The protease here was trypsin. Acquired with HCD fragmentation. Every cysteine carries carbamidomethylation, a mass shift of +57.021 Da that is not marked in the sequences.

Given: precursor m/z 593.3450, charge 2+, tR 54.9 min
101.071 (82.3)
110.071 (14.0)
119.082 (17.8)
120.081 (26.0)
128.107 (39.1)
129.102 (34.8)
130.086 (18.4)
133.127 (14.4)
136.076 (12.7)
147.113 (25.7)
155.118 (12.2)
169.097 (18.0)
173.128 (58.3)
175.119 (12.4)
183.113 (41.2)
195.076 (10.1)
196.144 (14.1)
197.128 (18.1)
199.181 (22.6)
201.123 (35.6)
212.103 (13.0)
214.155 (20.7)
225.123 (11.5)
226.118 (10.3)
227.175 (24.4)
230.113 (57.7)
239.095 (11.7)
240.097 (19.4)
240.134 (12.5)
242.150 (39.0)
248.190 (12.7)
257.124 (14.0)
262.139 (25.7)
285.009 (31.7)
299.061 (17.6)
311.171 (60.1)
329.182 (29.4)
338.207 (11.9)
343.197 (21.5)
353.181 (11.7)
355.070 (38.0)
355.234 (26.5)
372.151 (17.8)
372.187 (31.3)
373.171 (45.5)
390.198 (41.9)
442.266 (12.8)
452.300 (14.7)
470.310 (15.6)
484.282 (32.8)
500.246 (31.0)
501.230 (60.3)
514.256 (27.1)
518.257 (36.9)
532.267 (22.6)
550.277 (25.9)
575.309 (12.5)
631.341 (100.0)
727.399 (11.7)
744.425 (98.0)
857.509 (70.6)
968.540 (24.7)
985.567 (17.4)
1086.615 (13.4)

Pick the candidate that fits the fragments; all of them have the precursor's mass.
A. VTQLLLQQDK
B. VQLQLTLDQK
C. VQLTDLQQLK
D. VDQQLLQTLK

(A)
Matched b and y fragment ions: 12 for A, 3 for B, 4 for C and 2 for D.

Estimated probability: 99%
Ion assignments:
imm(Q)	101.071
y1-H2O	129.102
y1-NH3	130.086
y1	147.113
a2	173.128
b2-H2O	183.113
int LL-CO	199.181
b2	201.123
int TQ-H2O	212.103
int QL-CO	214.155
int LL	227.175
int TQ	230.113
int QL	242.150
int QQ	257.124
y2	262.139
b3-H2O	311.171
b3	329.182
int TQL	343.197
int QLL	355.234
int QQD	372.151
y3-H2O	372.187
y3-NH3	373.171
y3	390.198
b4	442.266
y8-H2O++	484.282
y4-H2O	500.246
y4-NH3	501.230
y4	518.257
y5	631.341
y6-NH3	727.399
y6	744.425
y7	857.509
y8-NH3	968.540
y8	985.567
y9	1086.615